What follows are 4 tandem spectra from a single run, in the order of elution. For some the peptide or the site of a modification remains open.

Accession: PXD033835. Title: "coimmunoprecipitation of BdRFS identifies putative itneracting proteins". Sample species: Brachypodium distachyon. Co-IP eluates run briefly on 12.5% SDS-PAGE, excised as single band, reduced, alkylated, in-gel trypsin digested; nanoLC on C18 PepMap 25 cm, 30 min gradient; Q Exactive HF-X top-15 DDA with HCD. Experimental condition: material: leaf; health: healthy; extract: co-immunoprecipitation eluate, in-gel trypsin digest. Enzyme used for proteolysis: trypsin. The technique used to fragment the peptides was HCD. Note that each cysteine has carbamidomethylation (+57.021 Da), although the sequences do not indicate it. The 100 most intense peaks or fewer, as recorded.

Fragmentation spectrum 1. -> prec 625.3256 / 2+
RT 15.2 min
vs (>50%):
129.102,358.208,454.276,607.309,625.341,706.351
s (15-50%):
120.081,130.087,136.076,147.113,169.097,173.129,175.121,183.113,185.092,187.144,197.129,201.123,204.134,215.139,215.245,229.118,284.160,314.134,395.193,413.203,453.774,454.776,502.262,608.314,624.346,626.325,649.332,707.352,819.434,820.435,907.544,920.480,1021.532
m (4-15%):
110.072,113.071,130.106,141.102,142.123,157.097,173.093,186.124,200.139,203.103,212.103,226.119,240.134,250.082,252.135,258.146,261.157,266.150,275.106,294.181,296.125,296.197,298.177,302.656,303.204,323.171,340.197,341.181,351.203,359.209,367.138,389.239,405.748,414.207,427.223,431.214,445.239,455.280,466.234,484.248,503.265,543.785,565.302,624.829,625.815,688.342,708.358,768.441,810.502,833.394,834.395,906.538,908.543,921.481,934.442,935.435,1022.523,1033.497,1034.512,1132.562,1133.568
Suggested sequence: VT[Formyl]TTIGFGSPNK [45%]; or [Formyl]-VTTTIGFGSPNK [20%]; or VTT[Formyl]TIGFGSPNK [15%]; or VTTT[Formyl]IGFGSPNK [10%]
Same sequence; the site is what is uncertain.
Organism: Brachypodium distachyon; Precursor neutral mass: 1248.637 Da
Peak identities for the first candidate: 120.081 (imm. F); 129.102 (y1-H2O); 130.087 (y1-NH3); 130.106 (y1-H2O iso1); 147.113 (y1); 201.123 (a2); 229.118 (b2); 261.157 (y2); 340.197 (y3-H2O); 341.181 (y3-NH3); 358.208 (y3); 359.209 (y3 iso1); 413.203 (b4-H2O); 414.207 (b4-H2O iso1); 431.214 (b4); 445.239 (y4); 484.248 (y5-H2O); 502.262 (y5); 503.265 (y5 iso1); 649.332 (y6); 688.342 (y7-H2O); 706.351 (y7); 707.352 (y7 iso1); 708.358 (y7 iso2); 819.434 (y8); 820.435 (y8 iso1); 920.480 (y9); 921.481 (y9 iso1); 1021.532 (y10); 1132.562 (y11-H2O); 1133.568 (y11-H2O iso1)

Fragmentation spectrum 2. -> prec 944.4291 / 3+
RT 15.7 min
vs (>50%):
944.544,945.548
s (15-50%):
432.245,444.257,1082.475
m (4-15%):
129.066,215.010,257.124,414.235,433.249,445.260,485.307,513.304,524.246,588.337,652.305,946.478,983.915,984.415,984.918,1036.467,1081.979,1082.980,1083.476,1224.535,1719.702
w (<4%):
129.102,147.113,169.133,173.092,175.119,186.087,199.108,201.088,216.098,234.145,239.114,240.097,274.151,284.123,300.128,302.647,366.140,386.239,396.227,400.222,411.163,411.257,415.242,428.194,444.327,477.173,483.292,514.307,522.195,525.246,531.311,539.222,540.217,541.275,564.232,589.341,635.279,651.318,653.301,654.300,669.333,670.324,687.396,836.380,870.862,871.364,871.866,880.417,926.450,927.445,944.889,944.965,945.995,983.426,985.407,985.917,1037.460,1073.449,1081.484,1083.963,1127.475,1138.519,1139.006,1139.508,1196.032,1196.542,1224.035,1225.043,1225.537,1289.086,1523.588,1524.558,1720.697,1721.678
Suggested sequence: GAQQGNLPVPEGCTDRN[Deamidated]AENYDPTAR [85%]; or anything else [15%]
Calculated mass: 2830.2576 Da; Share of listed intensity explained: 31%; Organism: Brachypodium distachyon; Precursor neutral mass: 2830.265 Da
Peak identities: 129.066 (b2); 175.119 (y1); 239.114 (b3-H2O); 240.097 (b3-NH3); 257.124 (b3); 284.123 (internal PEG); 300.128 (internal QGN); 444.257 (y4); 445.260 (y4 iso1); 539.222 (b6-NH3); 541.275 (y5-H2O); 651.318 (b7-H2O); 652.305 (b7-NH3); 669.333 (b7); 836.380 (y7); 870.862 (y15++); 871.364 (y15++ iso1); 871.866 (y15++ iso2); 983.915 (y17++); 984.415 (y17++ iso1); 984.918 (y17++ iso2); 1036.467 (y9); 1073.449 (y19-NH3++); 1081.979 (y19++); 1082.475 (y19++ iso1); 1082.980 (y19++ iso2); 1083.476 (y19++ iso3); 1138.519 (y20++); 1224.035 (y22++); 1224.535 (y22++ iso1); 1225.043 (y22++ iso2); 1225.537 (y22++ iso3)

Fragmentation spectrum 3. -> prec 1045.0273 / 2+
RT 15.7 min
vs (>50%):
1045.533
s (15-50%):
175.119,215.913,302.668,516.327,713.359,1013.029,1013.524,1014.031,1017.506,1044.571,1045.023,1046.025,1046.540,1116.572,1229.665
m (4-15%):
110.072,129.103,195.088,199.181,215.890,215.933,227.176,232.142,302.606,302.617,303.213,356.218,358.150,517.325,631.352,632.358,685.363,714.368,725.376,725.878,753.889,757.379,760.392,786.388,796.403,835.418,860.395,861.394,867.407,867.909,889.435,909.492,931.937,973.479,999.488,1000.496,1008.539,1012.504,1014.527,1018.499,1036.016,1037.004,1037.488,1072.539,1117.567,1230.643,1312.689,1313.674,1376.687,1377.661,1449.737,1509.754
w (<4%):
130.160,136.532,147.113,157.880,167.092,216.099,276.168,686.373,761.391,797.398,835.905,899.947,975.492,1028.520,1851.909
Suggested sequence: LLEYGHM[Oxidation]LVQEQ[Deamidated]DNVKR [99%]
Calculated mass: 2088.0310 Da; Share of listed intensity explained: 57%; Organism: Brachypodium distachyon; Precursor neutral mass: 2088.040 Da
Peak identities: 110.072 (imm. H); 167.092 (internal GH-CO); 175.119 (y1); 195.088 (internal GH); 199.181 (a2); 227.176 (b2); 303.213 (y2); 356.218 (b3); 358.150 (internal YGH); 516.327 (y4); 631.352 (y5); 632.358 (y5 iso1); 685.363 (a6); 686.373 (a6 iso1); 713.359 (b6); 714.368 (b6 iso1); 725.376 (y12-CH4SO++); 725.878 (y12-CH4SO++ iso1); 757.379 (y12++); 760.392 (y6); 761.391 (y6 iso1); 835.418 (y14-CH4SO++); 860.395 (b7); 861.394 (b7 iso1); 867.407 (y14++); 867.909 (y14++ iso1); 889.435 (y7); 931.937 (y15++); 973.479 (b8); 999.488 (y8-H2O); 1000.496 (y8-H2O iso1); 1017.506 (y8); 1036.016 (prec-H2O++); 1045.023 (prec++); 1045.533 (prec++ iso1); 1072.539 (b9); 1116.572 (y9); 1117.567 (y9 iso1); 1229.665 (y10); 1312.689 (y11-CH4SO); 1376.687 (y11); 1449.737 (y12-CH4SO)

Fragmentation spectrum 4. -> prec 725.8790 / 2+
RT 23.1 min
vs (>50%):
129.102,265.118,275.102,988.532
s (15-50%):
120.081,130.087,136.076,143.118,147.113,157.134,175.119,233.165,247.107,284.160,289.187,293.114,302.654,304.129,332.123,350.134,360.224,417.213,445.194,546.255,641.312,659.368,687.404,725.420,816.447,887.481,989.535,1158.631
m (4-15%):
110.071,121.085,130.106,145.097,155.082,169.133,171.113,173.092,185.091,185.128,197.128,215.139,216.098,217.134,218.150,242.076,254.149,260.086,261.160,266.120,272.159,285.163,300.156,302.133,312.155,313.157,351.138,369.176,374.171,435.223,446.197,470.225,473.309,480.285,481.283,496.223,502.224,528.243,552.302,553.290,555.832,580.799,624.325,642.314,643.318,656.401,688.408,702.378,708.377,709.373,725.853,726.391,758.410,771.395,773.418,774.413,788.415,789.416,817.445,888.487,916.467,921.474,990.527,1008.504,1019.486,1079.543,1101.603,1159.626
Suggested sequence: EYGITAES[Formyl]VIAAAK [90%]
Calculated mass: 1449.7351 Da; Share of listed intensity explained: 49%; Organism: Brachypodium distachyon; Precursor neutral mass: 1449.743 Da
Peak identities: 129.102 (y1-H2O); 130.087 (y1-NH3); 130.106 (y1-H2O iso1); 136.076 (imm. Y); 147.113 (y1); 218.150 (y2); 265.118 (a2); 266.120 (a2 iso1); 272.159 (y3-NH3); 275.102 (b2-H2O); 289.187 (y3); 293.114 (b2); 302.133 (internal TAE); 332.123 (b3-H2O); 350.134 (b3); 351.138 (b3 iso1); 360.224 (y4); 435.223 (internal YGIT); 473.309 (y5); 546.255 (b5-H2O); 687.404 (y7); 688.408 (y7 iso1); 816.447 (y8); 817.445 (y8 iso1); 887.481 (y9); 888.487 (y9 iso1); 988.532 (y10); 989.535 (y10 iso1); 1158.631 (y12); 1159.626 (y12 iso1)